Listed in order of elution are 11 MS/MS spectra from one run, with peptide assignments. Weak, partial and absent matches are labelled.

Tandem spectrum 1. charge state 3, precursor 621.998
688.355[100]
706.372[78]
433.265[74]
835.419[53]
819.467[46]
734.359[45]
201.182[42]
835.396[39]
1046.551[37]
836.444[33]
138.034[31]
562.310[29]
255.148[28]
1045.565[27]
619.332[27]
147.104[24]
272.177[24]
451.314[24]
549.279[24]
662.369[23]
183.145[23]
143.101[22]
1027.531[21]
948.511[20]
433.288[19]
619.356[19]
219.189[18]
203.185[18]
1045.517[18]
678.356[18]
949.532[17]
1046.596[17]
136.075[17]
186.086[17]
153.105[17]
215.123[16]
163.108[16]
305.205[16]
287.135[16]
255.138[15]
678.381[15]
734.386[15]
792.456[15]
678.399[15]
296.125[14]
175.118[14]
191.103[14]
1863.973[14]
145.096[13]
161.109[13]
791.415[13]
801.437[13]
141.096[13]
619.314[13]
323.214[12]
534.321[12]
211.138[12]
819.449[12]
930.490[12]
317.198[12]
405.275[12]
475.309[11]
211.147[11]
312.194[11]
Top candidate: [+304.2054]-QEGSLPLTGQYNPR - 99%
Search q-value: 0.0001; Measured neutral mass: 1862.972 Da; Residues the ladder does not order: P6-L7, G9-Q10, Y11-N12
Fragment matches:
* 688.36 = b4-H2O
* 706.37 = b4
* 433.27 = b1
* 734.36 = y6
* 835.40 = y7
* 562.31 = b2
* 255.15 = y2-NH3
* 619.33 = b3
* 272.18 = y2
* 549.28 = y4
* 1027.53 = y9-H2O
* 136.08 = Y immonium
* 287.14 = internal TGQ
* 175.12 = y1
* 1863.97 = prec
* 801.44 = b5-H2O
* 534.32 = a2
* 819.45 = b5
* 930.49 = y8-H2O
* 405.28 = a1

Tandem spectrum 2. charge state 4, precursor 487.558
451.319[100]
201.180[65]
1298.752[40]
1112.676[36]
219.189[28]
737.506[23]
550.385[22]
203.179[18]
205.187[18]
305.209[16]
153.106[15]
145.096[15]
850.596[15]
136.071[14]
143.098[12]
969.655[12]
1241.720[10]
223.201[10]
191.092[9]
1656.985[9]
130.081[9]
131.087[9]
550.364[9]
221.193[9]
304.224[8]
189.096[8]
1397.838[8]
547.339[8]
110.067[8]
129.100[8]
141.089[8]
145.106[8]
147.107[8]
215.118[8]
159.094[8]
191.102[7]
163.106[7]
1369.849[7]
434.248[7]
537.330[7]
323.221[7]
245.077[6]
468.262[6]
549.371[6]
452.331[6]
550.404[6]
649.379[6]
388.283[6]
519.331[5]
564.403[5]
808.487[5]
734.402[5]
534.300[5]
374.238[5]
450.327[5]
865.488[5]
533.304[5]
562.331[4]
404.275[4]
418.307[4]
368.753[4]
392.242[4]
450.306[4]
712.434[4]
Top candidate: [+304.2054]-K[+304.2054]LFDEGVVK[+304.2054] - 99%
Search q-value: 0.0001; Measured neutral mass: 1946.203 Da; Residues the ladder does not order: F3-D4
Fragment matches:
* 451.32 = y1
* 1298.75 = b6
* 1112.68 = b4
* 737.51 = b1
* 550.39 = y2
* 305.21 = whole tag
* 850.60 = b2
* 969.66 = a3
* 1241.72 = b5
* 1397.84 = b7

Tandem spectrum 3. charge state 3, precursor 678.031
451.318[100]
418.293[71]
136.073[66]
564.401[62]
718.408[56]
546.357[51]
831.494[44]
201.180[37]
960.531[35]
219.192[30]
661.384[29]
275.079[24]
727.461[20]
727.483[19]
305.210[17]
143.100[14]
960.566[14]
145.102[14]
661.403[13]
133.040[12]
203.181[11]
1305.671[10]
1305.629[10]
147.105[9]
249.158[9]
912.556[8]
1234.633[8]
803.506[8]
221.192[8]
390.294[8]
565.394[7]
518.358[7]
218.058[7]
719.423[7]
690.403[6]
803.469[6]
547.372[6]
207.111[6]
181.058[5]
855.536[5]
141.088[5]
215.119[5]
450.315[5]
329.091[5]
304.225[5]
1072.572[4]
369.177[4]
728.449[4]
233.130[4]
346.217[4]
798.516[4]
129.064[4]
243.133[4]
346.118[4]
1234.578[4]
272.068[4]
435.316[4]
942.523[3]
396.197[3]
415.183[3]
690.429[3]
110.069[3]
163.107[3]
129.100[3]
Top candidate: [+304.2054]-LDVPC[+57.0215]AC[+57.0215]NFVTK[+304.2054] - 60% or something unlisted - 40%
Measured neutral mass: 2031.071 Da
Fragment matches:
* 451.32 = y1
* 418.29 = b1
* 960.53 = b6
* 305.21 = whole tag
* 912.56 = y5
* 1072.57 = y6
* 798.52 = y4
* 346.12 = internal AC[+57.0215]N
* 1234.58 = b8

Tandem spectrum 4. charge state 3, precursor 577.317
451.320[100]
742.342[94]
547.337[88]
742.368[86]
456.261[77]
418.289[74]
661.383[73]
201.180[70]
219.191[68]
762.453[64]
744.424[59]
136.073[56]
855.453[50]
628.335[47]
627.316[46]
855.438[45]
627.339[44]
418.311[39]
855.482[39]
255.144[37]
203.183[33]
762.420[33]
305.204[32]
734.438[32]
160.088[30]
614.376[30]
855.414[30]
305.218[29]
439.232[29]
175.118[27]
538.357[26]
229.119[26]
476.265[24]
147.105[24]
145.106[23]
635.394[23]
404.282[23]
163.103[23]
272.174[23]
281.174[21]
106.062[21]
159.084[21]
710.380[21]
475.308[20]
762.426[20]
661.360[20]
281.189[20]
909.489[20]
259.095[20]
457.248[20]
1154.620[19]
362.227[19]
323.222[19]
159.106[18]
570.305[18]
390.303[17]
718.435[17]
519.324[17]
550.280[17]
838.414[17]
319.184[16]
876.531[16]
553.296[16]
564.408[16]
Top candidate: [+304.2054]-LENTLLDGNPSPR - 99%
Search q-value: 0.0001; From protein: non-specific serine/threonine protein kinase (Ahy_A01g003036, A0A445ARV9); Location: 127-139; Measured neutral mass: 1728.929 Da; Residues the ladder does not order: P10-S11
Fragment matches:
* 742.34 = y7
* 547.34 = b2
* 456.26 = y4
* 418.29 = b1
* 661.38 = b3
* 744.42 = b4-H2O
* 627.32 = y6
* 855.44 = y8
* 255.14 = y2-NH3
* 734.44 = a4
* 439.23 = y4-NH3
* 175.12 = y1
* 272.17 = y2
* 762.43 = b4
* 570.31 = y5
* 390.30 = a1
* 838.41 = y8-NH3

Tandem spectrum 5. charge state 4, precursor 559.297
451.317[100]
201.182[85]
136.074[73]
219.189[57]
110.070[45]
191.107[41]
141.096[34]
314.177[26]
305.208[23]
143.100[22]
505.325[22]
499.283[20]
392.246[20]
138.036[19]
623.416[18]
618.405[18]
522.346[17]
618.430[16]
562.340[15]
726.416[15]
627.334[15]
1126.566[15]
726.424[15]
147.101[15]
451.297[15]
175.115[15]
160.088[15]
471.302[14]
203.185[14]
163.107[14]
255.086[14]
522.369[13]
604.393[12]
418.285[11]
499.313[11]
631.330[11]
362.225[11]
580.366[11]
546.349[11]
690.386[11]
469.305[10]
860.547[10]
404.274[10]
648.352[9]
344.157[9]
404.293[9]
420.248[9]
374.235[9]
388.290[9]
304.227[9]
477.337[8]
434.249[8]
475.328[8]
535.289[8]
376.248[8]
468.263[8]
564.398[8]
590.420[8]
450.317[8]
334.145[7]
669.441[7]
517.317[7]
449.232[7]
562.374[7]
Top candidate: [+304.2054]-GHQVVEDGYEFFAK[+304.2054] - 99%
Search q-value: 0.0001; Measured neutral mass: 2233.159 Da; Residues the ladder does not order: V5-D7, Y9-F12
Fragment matches:
* 451.32 = y1
* 136.07 = Y immonium
* 110.07 = H immonium
* 314.18 = b3²⁺
* 305.21 = whole tag
* 505.33 = y2-NH3
* 499.28 = b2
* 522.35 = y2
* 726.42 = b4
* 627.33 = b3
* 1126.57 = b8
* 471.30 = a2
* 362.23 = b1
* 535.29 = b7²⁺

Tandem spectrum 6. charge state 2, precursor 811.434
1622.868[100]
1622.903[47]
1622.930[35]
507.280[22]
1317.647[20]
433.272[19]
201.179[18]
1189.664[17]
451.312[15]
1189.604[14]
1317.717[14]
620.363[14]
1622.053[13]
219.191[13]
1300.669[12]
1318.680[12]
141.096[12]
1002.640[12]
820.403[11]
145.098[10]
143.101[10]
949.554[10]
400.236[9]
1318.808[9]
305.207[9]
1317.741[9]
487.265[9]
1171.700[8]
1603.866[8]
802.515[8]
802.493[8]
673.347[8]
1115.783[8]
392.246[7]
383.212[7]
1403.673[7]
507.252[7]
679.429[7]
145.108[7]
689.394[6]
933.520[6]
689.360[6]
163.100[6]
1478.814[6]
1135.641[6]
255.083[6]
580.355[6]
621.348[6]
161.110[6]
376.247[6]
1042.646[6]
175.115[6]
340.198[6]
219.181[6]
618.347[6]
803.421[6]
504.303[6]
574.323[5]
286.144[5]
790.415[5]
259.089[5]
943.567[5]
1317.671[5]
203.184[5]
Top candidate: [+304.2054]-QANALFWSPAGR - 90%
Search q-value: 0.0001; Measured neutral mass: 1620.853 Da; Residues the ladder does not order: P9-R12
Fragment matches:
* 433.27 = b1
* 1189.60 = y11
* 820.40 = y7
* 949.55 = b6
* 400.24 = y4
* 487.27 = y5
* 802.49 = b5
* 673.35 = y6
* 383.21 = y4-NH3
* 689.39 = b4
* 1135.64 = b7
* 618.35 = b3
* 504.30 = b2

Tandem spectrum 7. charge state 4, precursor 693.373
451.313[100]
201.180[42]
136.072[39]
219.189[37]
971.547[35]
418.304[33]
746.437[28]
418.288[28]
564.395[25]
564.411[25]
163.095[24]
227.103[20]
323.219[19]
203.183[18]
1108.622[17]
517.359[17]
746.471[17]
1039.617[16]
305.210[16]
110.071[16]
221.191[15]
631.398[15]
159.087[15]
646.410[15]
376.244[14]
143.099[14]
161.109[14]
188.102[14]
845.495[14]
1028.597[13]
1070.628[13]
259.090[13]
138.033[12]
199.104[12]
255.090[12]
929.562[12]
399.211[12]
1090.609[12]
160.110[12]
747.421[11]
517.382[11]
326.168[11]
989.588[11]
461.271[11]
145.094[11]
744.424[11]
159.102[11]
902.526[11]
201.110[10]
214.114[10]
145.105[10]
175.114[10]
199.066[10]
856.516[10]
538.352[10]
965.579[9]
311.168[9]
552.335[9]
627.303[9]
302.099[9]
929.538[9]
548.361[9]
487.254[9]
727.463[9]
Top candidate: [+304.2054]-LVNDVGSVVNTDPEVNSYLK[+304.2054] - 90%
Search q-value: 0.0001; Measured neutral mass: 2769.463 Da; Residues the ladder does not order: S7-S17
Fragment matches:
* 451.31 = y1
* 136.07 = Y immonium
* 971.55 = b7-H2O
* 418.30 = b1
* 746.44 = b4
* 564.40 = y2
* 517.36 = b2
* 305.21 = whole tag
* 631.40 = b3
* 845.50 = b5
* 1070.63 = b8-H2O
* 326.17 = internal PEV
* 902.53 = b6
* 727.46 = y3

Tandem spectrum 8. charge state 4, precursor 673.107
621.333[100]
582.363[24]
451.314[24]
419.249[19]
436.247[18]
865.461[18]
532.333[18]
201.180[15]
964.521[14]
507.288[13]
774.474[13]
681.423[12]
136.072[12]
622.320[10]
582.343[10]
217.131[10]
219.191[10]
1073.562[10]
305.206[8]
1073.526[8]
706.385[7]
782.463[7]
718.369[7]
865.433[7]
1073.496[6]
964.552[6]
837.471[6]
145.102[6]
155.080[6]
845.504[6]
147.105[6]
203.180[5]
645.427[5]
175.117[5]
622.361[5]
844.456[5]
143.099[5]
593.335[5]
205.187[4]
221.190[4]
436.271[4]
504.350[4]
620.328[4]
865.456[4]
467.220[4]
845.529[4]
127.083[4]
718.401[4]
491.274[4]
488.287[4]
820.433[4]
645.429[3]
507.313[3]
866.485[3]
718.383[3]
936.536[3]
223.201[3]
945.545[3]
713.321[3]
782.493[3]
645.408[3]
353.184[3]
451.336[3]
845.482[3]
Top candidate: [+304.2054]-MANPFVIGSGPPGTNYTVMK[+304.2054] - 99%
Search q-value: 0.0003; Measured neutral mass: 2688.399 Da; Residues the ladder does not order: I7-G10, P11-N15
Fragment matches:
* 621.33 = b3
* 582.36 = y2
* 451.31 = y1
* 436.25 = b1
* 964.52 = b6
* 507.29 = b2
* 681.42 = y3
* 706.39 = y10²⁺
* 782.46 = y4
* 155.08 = internal GP
* 593.34 = a3
* 865.46 = b5
* 467.22 = internal PPGTN
* 718.38 = b4
* 945.55 = y5

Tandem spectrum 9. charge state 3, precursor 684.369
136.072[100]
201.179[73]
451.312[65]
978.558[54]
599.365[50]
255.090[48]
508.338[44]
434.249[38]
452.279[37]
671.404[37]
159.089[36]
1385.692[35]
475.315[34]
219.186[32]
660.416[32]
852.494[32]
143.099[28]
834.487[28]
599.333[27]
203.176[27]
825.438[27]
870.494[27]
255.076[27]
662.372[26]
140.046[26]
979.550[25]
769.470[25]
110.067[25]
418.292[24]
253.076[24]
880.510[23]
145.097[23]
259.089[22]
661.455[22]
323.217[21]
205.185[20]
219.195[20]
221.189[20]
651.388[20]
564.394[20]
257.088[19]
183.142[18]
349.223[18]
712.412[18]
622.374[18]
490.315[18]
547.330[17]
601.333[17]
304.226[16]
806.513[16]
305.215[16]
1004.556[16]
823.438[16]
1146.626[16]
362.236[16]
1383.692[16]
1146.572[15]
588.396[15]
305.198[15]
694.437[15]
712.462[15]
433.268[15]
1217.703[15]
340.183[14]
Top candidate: [+304.2054]-FFIGTFEAYYGK[+304.2054] - 99%
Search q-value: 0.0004; From protein: Subtilisin-like protease (Ahy_A04g017838, A0A445DC98); Location: 200-211; Measured neutral mass: 2050.085 Da; Residues the ladder does not order: F2-G4, F6-E7, A8-Y9
Fragment matches:
* 451.31 = y1
* 508.34 = y2
* 452.28 = b1
* 671.40 = y3
* 852.49 = b5-H2O
* 870.49 = b5
* 769.47 = b4
* 1146.63 = b7

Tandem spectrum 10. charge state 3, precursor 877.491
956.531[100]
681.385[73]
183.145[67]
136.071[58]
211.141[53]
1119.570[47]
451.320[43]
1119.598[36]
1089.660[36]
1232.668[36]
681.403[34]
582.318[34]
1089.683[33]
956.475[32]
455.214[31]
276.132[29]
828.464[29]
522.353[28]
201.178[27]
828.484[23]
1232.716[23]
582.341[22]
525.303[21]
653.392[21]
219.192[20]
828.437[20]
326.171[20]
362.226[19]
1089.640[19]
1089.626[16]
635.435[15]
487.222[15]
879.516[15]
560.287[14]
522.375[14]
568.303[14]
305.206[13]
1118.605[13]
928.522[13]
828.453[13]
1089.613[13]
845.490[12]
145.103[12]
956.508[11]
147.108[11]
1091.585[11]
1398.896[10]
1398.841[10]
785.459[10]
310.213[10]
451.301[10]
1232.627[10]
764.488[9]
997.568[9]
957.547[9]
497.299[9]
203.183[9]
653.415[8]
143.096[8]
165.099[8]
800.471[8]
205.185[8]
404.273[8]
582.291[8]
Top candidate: [+304.2054]-GYGVFQYLPLVPIDEIAK[+304.2054] - 99%
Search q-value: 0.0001; Measured neutral mass: 2629.451 Da; Residues the ladder does not order: G1-Y2, P9-V11, P12-I13
Fragment matches:
* 681.39 = b4
* 1119.57 = b7
* 451.32 = y1
* 1232.67 = b8
* 582.32 = b3
* 455.21 = internal PIDE
* 522.35 = y2
* 525.30 = b2
* 653.39 = a4
* 326.17 = internal PID
* 1089.64 = y7
* 635.44 = y3
* 879.52 = y5
* 928.52 = a6
* 828.45 = b5
* 956.51 = b6
* 1091.59 = a7
* 1398.84 = y10
* 310.21 = internal PLV
* 764.49 = y4
* 497.30 = a2

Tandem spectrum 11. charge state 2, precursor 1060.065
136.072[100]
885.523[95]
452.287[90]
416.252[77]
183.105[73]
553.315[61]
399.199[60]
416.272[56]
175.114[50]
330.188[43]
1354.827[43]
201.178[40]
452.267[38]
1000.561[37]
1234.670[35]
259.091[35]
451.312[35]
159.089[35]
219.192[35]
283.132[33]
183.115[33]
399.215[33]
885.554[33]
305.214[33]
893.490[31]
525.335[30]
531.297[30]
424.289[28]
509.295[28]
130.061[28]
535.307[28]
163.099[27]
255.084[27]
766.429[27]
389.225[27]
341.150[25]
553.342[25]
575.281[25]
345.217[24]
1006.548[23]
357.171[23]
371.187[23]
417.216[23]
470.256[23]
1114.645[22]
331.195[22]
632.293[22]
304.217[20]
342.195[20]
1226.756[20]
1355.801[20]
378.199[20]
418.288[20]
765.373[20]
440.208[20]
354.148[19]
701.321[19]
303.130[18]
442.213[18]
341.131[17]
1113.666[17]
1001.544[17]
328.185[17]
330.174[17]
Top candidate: [+304.2054]-FTPDQLLDILQDAAVR - 90%
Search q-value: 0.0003; Measured neutral mass: 2118.115 Da; Residues the ladder does not order: P3-Q5, I9-Q11, A13-R16
Fragment matches:
* 885.52 = y8
* 452.29 = b1
* 416.27 = y4
* 1000.56 = y9
* 1234.67 = b8
* 305.21 = whole tag
* 893.49 = b5
* 525.34 = a2
* 531.30 = y5
* 424.29 = a1
* 553.34 = b2
* 1006.55 = b6

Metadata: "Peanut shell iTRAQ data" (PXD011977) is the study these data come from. Biological source: Arachis hypogaea. The sample: run type: fraction series; material: shell; extract: high-pH reversed-phase peptide fraction; itraq channels: mixed treatment conditions. Digestion: trypsin. Analysis was carried out on TripleTOF 5600.